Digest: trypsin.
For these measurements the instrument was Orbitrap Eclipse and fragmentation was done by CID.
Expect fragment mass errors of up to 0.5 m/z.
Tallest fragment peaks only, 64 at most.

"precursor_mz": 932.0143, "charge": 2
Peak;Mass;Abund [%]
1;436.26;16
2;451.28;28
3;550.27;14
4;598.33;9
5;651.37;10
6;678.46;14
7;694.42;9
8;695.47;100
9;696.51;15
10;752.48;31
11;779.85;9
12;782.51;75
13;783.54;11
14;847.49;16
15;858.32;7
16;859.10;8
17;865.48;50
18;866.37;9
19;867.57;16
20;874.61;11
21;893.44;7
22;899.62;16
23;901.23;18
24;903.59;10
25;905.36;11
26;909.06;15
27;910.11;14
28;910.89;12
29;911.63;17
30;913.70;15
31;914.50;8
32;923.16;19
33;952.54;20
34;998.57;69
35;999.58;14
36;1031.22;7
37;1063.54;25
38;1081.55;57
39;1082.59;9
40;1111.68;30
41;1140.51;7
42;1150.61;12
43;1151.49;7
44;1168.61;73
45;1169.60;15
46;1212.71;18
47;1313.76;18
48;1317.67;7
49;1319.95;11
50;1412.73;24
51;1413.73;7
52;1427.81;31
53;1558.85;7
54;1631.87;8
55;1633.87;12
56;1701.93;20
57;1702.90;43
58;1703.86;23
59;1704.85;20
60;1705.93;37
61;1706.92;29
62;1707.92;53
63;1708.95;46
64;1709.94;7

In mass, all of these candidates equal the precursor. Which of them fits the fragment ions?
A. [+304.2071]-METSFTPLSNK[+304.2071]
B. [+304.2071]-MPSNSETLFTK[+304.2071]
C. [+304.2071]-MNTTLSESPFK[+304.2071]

C

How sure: almost certain
Fragment matches:
436.26 → b1
451.28 → y1
550.27 → b2
598.33 → y2
651.37 → b3
678.46 → y3-NH3
695.47 → y3
696.51 → y3 isotope
752.48 → b4
782.51 → y4
783.54 → y4 isotope
847.49 → b5-H2O
865.48 → b5
866.37 → b5 isotope
893.44 → y5-H2O
911.63 → y5
923.16 → precursor-H2O(2+)
952.54 → b6
998.57 → y6
999.58 → y6 isotope
1063.54 → b7-H2O
1081.55 → b7
1082.59 → b7 isotope
1111.68 → y7
1140.51 → a8
1150.61 → b8-H2O
1168.61 → b8
1169.60 → b8 isotope
1212.71 → y8
1313.76 → y9
1412.73 → b10
1413.73 → b10 isotope
1427.81 → y10